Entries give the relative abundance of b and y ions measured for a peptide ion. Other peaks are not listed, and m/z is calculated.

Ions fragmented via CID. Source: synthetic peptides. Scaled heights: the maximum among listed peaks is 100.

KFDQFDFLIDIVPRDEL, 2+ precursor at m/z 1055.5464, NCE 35
(376.171, 2) <y3>
(391.198, 11) <b3>
(478.756, 1) <y8 2+>
(519.256, 1) <b4>
(521.256, 2) <b8 2+>
(532.273, 4) <y4>
(591.840, 1) <y10 2+>
(629.325, 100) <y5>
(635.311, 3) <b10 2+>
(665.374, 2) <y11 2+>
(666.325, 6) <b5>
(728.394, 56) <y6>
(741.387, 2) <b12 2+>
(781.352, 41) <b6>
(789.914, 1) <b13 2+>
(796.422, 3) <y13 2+>
(841.478, 84) <y7>
(860.451, 3) <y14 2+>
(867.964, 5) <b14 2+>
(917.965, 4) <y15 2+>
(925.478, 40) <b15 2+>
(928.420, 13) <b7>
(956.505, 60) <y8>
(989.999, 16) <b16 2+>
(991.499, 9) <y16 2+>
(1041.504, 19) <b8>
(1069.589, 29) <y9>
(1154.588, 29) <b9>
(1182.673, 21) <y10>
(1269.615, 45) <b10>
(1329.741, 45) <y11>
(1382.699, 20) <b11>
(1444.768, 17) <y12>
(1481.767, 49) <b12>
(1591.837, 9) <y13>
(1719.895, 10) <y14>
(1834.922, 5) <y15>
(1981.991, 2) <y16>

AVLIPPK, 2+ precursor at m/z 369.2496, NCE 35
(171.113, 33) <b2>
(227.655, 2) <y4 2+>
(284.197, 22) <b3>
(333.731, 1) <y6 2+>
(341.218, 31) <y3>
(397.281, 18) <b4>
(454.302, 17) <y4>
(567.386, 100) <y5>

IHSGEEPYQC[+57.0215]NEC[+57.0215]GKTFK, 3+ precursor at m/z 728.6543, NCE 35
(251.150, 10) <b2>
(290.676, 1) <y5 2+>
(338.182, 1) <b3>
(395.229, 2) <y3>
(572.250, 2) <y9 2+>
(580.345, 1) <y5>
(636.279, 2) <y10 2+>
(653.289, 3) <b6>
(717.811, 23) <y11 2+>
(740.376, 2) <y6>
(766.337, 13) <y12 2+>
(830.858, 4) <y13 2+>
(895.367, 4) <b15 2+>
(913.405, 1) <b8>
(923.890, 29) <y15 2+>
(967.406, 100) <y16 2+>
(983.461, 2) <y8>
(1019.425, 2) <b17 2+>
(1143.492, 3) <y9>

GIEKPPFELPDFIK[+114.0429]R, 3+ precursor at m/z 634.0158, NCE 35
(300.155, 1) <b3>
(417.257, 7) <y2>
(428.250, 1) <b4>
(445.248, 100) <y6 2+>
(449.737, 4) <b8 2+>
(501.790, 21) <y7 2+>
(506.279, 7) <b9 2+>
(530.341, 6) <y3>
(554.805, 2) <b10 2+>
(566.311, 1) <y8 2+>
(612.319, 2) <b11 2+>
(622.356, 2) <b6>
(677.409, 9) <y4>
(685.853, 3) <b12 2+>
(736.898, 10) <y11 2+>
(742.395, 2) <b13 2+>
(769.424, 2) <b7>
(792.436, 9) <y5>
(800.946, 3) <y12 2+>
(863.464, 6) <b14 2+>
(865.467, 10) <y13 2+>
(889.489, 49) <y6>
(898.467, 26) <b8>
(1002.573, 1) <y7>
(1011.551, 28) <b9>

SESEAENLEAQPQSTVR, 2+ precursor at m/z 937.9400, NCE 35
(375.235, 2) <y3>
(462.267, 4) <y4>
(633.236, 2) <b6>
(687.378, 100) <y6>
(747.279, 3) <b7>
(815.437, 25) <y7>
(829.903, 5) <y15 2+>
(860.363, 10) <b8>
(886.474, 21) <y8>
(894.424, 1) <y16 2+>
(989.406, 7) <b9>
(1015.517, 23) <y9>
(1060.443, 12) <b10>
(1128.601, 6) <y10>
(1188.501, 41) <b11>
(1242.644, 9) <y11>
(1371.686, 3) <y12>
(1413.613, 2) <b13>
(1442.723, 3) <y13>
(1500.645, 2) <b14>
(1700.761, 3) <b16>

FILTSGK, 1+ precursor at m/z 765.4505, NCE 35
(261.160, 19) <b2>
(291.166, 49) <y3>
(374.244, 25) <b3>
(392.214, 95) <y4>
(475.292, 18) <b4>
(505.298, 100) <y5>
(562.324, 13) <b5>
(618.382, 7) <y6>
(619.345, 21) <b6>

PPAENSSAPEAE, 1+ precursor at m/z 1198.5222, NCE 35
(348.140, 2) <y3>
(395.193, 32) <b4>
(445.193, 25) <y4>
(509.235, 20) <b5>
(516.230, 12) <y5>
(596.267, 18) <b6>
(603.262, 1) <y6>
(683.299, 28) <b7>
(754.337, 100) <b8>
(804.337, 5) <y8>
(851.389, 2) <b9>
(933.380, 4) <y9>
(980.432, 41) <b10>
(1004.417, 4) <y10>
(1051.469, 36) <b11>
(1101.469, 16) <y11>

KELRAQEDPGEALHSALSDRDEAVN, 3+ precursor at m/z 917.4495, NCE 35
(485.751, 3) <b8 2+>
(527.330, 2) <b4>
(598.367, 2) <b5>
(627.310, 3) <b11 2+>
(657.308, 5) <y12 2+>
(662.828, 4) <b12 2+>
(703.337, 7) <y6>
(713.850, 5) <y13 2+>
(719.370, 5) <b13 2+>
(726.426, 3) <b6>
(749.368, 5) <y14 2+>
(787.900, 27) <b14 2+>
(813.890, 1) <y15 2+>
(818.364, 7) <y7>
(831.416, 19) <b15 2+>
(842.400, 8) <y16 2+>
(855.468, 6) <b7>
(866.934, 10) <b16 2+>
(890.927, 100) <y17 2+>
(905.396, 15) <y8>
(923.476, 2) <b17 2+>
(948.440, 2) <y18 2+>
(966.992, 6) <b18 2+>
(970.495, 86) <b8>
(1012.961, 2) <y19 2+>
(1018.480, 9) <y9>
(1024.506, 8) <b19 2+>
(1067.548, 2) <b9>
(1076.991, 1) <y20 2+>
(1089.517, 8) <y10>
(1102.556, 2) <b20 2+>
(1112.509, 2) <y21 2+>
(1124.569, 2) <b10>
(1160.070, 11) <b21 2+>
(1176.549, 15) <y11>
(1190.560, 1) <y22 2+>
(1224.591, 4) <b22 2+>
(1247.102, 5) <y23 2+>
(1253.612, 5) <b11>
(1260.110, 13) <b23 2+>
(1309.644, 7) <b24 2+>
(1311.623, 2) <y24 2+>
(1313.608, 8) <y12>
(1324.649, 2) <b12>
(1437.733, 6) <b13>
(1780.846, 1) <y17>

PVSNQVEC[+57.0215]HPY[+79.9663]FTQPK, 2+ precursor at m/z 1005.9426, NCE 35
(398.203, 2) <b4>
(473.272, 3) <y4>
(526.262, 6) <b5>
(574.761, 2) <b10 2+>
(620.340, 6) <y5>
(625.330, 5) <b6>
(696.276, 1) <b11 2+>
(743.315, 4) <y11 2+>
(754.373, 6) <b7>
(769.810, 3) <b12 2+>
(807.345, 1) <y12 2+>
(820.334, 3) <b13 2+>
(863.370, 6) <y6>
(864.366, 5) <y13 2+>
(884.363, 9) <b14 2+>
(907.882, 32) <y14 2+>
(914.404, 4) <b8>
(932.890, 8) <b15 2+>
(957.416, 100) <y15 2+>
(960.423, 63) <y7>
(1051.463, 33) <b9>
(1097.482, 12) <y8>
(1148.515, 2) <b10>
(1257.512, 7) <y9>
(1386.555, 10) <y10>
(1391.545, 2) <b11>
(1485.623, 8) <y11>
(1538.613, 3) <b12>
(1639.661, 3) <b13>
(1767.720, 25) <b14>
(1864.772, 1) <b15>

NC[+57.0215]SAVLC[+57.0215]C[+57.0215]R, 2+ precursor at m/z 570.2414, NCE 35
(175.119, 1) <y1>
(275.081, 40) <b2>
(335.150, 14) <y2>
(362.113, 8) <b3>
(433.150, 16) <b4>
(495.180, 60) <y3>
(513.220, 16) <y8 2+>
(532.218, 38) <b5>
(608.264, 100) <y4>
(645.302, 18) <b6>
(707.333, 64) <y5>
(778.370, 39) <y6>
(805.333, 6) <b7>
(865.402, 94) <y7>
(965.364, 4) <b8>